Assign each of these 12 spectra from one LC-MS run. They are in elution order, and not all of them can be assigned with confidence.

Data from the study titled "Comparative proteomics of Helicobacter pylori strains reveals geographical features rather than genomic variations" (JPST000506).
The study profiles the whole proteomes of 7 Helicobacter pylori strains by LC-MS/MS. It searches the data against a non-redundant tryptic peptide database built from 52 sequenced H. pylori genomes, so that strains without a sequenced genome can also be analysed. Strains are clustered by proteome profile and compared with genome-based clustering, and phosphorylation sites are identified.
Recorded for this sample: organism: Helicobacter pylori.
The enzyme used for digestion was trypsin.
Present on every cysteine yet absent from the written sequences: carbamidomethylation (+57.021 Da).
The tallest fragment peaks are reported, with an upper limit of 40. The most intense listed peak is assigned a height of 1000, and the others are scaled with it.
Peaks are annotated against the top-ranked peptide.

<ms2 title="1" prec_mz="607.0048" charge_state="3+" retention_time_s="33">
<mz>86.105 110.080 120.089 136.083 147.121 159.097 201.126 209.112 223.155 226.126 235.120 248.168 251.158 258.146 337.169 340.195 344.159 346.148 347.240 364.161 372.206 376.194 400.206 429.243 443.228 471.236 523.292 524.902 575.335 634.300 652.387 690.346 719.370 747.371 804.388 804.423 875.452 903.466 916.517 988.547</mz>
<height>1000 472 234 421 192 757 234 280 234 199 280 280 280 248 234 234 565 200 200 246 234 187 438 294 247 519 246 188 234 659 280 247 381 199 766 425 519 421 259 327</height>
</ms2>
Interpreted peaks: [(804.388, "b7+"), (634.300, "b5+"), (471.236, "b4+"), (903.466, "b8+"), (916.517, "y8+"), (443.228, "b8-H2O++"), (337.169, "y6-NH3++"), (372.206, "a3+"), (575.335, "y5+"), (747.371, "b6+")]
Candidate: RNEAYIGVLIDDLVTK [fairly confident]
Precursor mass error: +2.1 ppm | Explained intensity: 27% | Bonds covered: 6 of 15 | Protein: tRNA uridine 5-carboxymethylaminomethyl modification enzyme MnmG (mnmG, Q9ZML9) | Taxon: Helicobacter pylori | Observed mass: 1817.993 Da

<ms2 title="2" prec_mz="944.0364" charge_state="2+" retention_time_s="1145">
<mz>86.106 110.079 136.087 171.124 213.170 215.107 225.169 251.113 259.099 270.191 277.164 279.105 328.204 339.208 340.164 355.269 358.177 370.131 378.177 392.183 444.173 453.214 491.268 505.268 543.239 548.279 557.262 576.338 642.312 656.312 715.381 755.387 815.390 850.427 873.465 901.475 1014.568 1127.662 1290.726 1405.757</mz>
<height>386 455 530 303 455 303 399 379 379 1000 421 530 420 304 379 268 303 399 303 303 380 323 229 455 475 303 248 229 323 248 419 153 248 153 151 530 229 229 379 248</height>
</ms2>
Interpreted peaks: [(1290.726, "y11+"), (1405.757, "y12+"), (1014.568, "y9+"), (1127.662, "y10+")]
Candidate: IGVIVDYLIGQEEVVIK [fairly confident]
Precursor mass error: -9.6 ppm | Explained intensity: 8% | Bonds covered: 4 of 16 | Protein: Sensor histidine kinase CheAY (cheAY, O25153) | Taxon: Helicobacter pylori | Observed mass: 1886.058 Da

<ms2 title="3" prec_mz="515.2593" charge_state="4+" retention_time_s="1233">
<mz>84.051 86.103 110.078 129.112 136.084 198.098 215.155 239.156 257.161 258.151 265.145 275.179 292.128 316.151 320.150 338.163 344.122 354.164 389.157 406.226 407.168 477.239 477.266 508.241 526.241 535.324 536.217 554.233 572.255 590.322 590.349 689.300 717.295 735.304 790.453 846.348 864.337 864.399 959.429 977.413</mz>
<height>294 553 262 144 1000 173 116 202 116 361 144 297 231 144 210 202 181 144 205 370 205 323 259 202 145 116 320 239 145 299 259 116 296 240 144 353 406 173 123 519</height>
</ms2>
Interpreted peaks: [(977.413, "b8+"), (864.337, "b7+"), (846.348, "b7-H2O+"), (477.239, "y4+"), (590.322, "y5+"), (717.295, "b6-H2O+"), (735.304, "b6+"), (554.233, "b5-H2O+"), (407.168, "b4-H2O+"), (572.255, "b5+"), (790.453, "y7+"), (959.429, "b8-H2O+"), (257.161, "y2-H2O+")]
Candidate: EAHSFYELYQSLIAMQK [fairly confident]
Precursor mass error: +7.4 ppm | Explained intensity: 33% | Bonds covered: 7 of 16 | Observed mass: 2057.008 Da

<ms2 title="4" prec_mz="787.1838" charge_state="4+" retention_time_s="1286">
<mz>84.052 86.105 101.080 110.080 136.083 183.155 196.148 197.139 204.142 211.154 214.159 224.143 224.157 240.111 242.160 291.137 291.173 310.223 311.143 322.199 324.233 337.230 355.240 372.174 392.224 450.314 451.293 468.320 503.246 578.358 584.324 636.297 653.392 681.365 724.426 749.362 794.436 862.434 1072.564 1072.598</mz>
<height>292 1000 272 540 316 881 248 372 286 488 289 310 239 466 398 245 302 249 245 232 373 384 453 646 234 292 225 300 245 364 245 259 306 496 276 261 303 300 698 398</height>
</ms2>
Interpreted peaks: [(355.240, "b3+"), (1072.598, "y10+"), (337.230, "b3-H2O+"), (578.358, "b5-H2O+"), (224.143, "b2-H2O+"), (468.320, "b4+"), (450.314, "b4-H2O+"), (724.426, "b6+"), (749.362, "y7+"), (584.324, "y11-H2O++"), (503.246, "y5-H2O+"), (451.293, "b4-NH3+")]
Candidate: QILIQQALGSNNPIVYAHLPIILDETSGK [tentative]
Observed mass: 3144.706 Da

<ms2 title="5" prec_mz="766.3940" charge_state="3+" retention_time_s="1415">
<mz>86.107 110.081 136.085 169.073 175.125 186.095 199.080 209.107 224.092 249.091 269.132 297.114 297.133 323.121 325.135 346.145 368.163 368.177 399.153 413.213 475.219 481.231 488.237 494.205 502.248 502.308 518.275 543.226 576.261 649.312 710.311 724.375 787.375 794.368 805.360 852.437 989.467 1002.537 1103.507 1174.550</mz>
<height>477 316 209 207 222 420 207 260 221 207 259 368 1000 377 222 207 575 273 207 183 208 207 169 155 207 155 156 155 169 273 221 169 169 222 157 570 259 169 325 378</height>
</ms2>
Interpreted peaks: [(368.163, "b4+"), (852.437, "y8+"), (1174.550, "y11+"), (297.114, "b3+"), (481.231, "b5+"), (724.375, "y6+"), (787.375, "y15-NH3++")]
Candidate: [-17.0265]-QGQAIILSDTIANHGASLFAMR [doubtful]; or [-17.0265]-QGQAIIISDTIANHGASLFAMR [doubtful]
Observed mass: 2296.160 Da

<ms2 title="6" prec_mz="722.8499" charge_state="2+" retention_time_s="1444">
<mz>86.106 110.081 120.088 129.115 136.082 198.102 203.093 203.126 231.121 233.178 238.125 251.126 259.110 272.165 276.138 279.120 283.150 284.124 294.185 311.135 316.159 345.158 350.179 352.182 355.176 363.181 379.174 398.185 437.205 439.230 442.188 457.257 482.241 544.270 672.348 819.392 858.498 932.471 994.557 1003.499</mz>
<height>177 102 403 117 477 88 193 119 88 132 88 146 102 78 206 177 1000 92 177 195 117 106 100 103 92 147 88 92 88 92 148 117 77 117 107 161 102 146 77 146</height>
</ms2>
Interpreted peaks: [(311.135, "b2+"), (294.185, "y2+"), (819.392, "y6+"), (932.471, "y7+"), (1003.499, "y8+"), (544.270, "y4+"), (439.230, "y3-H2O+")]
Candidate: YFMALFQSYFK [fairly confident]
Precursor mass error: -3.1 ppm | Explained intensity: 16% | Bonds covered: 6 of 10 | Protein: Uncharacterized protein (F7218_07385, A0A7K1P208) | Taxon: Helicobacter pylori | Observed mass: 1443.685 Da

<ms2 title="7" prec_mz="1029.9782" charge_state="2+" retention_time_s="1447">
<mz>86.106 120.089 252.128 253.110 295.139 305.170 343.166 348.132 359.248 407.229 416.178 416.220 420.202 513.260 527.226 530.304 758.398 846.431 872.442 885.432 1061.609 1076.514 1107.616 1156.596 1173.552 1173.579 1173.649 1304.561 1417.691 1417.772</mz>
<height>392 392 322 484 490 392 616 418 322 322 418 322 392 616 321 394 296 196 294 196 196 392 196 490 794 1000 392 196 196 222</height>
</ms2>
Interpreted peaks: [(1173.579, "y11+"), (343.166, "y3-NH3+"), (295.139, "b2+"), (1156.596, "y11-NH3+"), (530.304, "y5+"), (872.442, "y8+")]
Candidate: FFSMELMPGFNVELGNAR [tentative]
Observed mass: 2057.942 Da

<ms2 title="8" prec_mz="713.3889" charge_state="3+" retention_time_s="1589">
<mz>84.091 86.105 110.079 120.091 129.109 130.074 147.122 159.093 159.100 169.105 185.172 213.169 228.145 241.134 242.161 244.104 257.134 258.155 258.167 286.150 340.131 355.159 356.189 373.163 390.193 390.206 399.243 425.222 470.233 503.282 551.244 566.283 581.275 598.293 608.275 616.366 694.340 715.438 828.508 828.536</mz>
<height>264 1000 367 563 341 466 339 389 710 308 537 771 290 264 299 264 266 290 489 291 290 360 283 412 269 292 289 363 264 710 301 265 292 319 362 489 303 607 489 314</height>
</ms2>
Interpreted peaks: [(503.282, "y4+"), (715.438, "y6+"), (616.366, "y5+"), (828.508, "y7+"), (159.093, "immonium W"), (598.293, "b5+"), (694.340, "b6-NH3+"), (581.275, "b5-NH3+"), (390.193, "y3+"), (470.233, "int. QNNI")]
Candidate: LQQNNIQGEWVLVLLNEK [fairly confident]
Precursor mass error: -3.9 ppm | Explained intensity: 26% | Bonds covered: 6 of 17 | Protein: Ribosomal RNA small subunit methyltransferase I (rsmI, A0AB36S3D8) | Taxon: Helicobacter pylori | Observed mass: 2137.145 Da

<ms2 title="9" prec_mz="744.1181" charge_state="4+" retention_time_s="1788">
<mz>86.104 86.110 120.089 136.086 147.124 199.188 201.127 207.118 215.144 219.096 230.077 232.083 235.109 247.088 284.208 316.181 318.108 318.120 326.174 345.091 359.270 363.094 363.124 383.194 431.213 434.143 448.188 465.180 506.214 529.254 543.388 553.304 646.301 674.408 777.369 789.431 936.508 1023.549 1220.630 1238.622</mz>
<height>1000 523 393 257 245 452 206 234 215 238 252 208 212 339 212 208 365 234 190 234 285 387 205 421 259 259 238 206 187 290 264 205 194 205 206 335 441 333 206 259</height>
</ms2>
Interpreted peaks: [(936.508, "y8+"), (1023.549, "y9+"), (359.270, "y3+"), (543.388, "y5+"), (1238.622, "y12+"), (1220.630, "y12-H2O+")]
Candidate: LLGETLGYDNIACSDIGGTSFDMALIVK [tentative]
Observed mass: 2972.443 Da

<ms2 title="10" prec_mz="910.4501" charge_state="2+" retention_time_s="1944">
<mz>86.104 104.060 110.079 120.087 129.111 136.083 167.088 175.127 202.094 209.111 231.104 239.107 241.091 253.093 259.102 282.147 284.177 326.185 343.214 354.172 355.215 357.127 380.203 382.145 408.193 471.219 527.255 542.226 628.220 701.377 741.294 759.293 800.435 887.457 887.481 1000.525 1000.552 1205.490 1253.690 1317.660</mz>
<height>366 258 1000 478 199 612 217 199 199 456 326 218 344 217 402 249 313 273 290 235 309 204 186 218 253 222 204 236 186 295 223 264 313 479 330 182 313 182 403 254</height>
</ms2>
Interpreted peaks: [(887.481, "y8+"), (800.435, "y7+"), (1000.552, "y9+"), (701.377, "y6+"), (343.214, "y3+"), (326.185, "y3-NH3+"), (542.226, "b5-H2O+"), (354.172, "b3-H2O+")]
Candidate: EELMGM[+15.9949]LLSVWTAPAR [leaning]; or EELM[+15.9949]GMLLSVWTAPAR [doubtful]
Protein: Large ribosomal subunit protein uL10 (rplJ, P56036) | Taxon: Helicobacter pylori | Observed mass: 1818.886 Da

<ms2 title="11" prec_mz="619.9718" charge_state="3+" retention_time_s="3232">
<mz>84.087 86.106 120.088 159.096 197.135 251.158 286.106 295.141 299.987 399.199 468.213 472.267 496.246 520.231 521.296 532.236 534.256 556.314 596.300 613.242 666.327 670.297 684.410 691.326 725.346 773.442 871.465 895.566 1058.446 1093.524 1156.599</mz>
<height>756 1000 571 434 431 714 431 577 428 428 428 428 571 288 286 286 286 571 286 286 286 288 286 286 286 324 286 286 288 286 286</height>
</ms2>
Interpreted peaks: [(496.246, "y4+"), (556.314, "b5+"), (1058.446, "y9+")]
Candidate: NLTNLMLNMM[+15.9949]AVFDSK [doubtful]; or NLTNLMLNM[+15.9949]MAVFDSK [doubtful]; or NLTNLM[+15.9949]LNMMAVFDSK [doubtful]
Observed mass: 1856.894 Da

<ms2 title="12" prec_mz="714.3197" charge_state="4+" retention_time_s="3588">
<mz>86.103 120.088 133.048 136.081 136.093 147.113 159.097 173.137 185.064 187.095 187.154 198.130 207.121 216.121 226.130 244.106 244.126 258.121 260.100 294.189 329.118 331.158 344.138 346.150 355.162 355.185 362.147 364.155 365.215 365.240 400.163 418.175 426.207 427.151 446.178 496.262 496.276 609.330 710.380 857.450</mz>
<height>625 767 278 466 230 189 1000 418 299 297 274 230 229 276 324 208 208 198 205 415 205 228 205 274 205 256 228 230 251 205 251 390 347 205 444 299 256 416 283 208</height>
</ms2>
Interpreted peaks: [(609.330, "y5+"), (496.262, "y4+"), (710.380, "y6+"), (365.215, "y3+"), (857.450, "y7+"), (147.113, "y1+")]
Candidate: DSGWISLCTCNPQEAYDFTLMAFK [tentative]
Observed mass: 2853.250 Da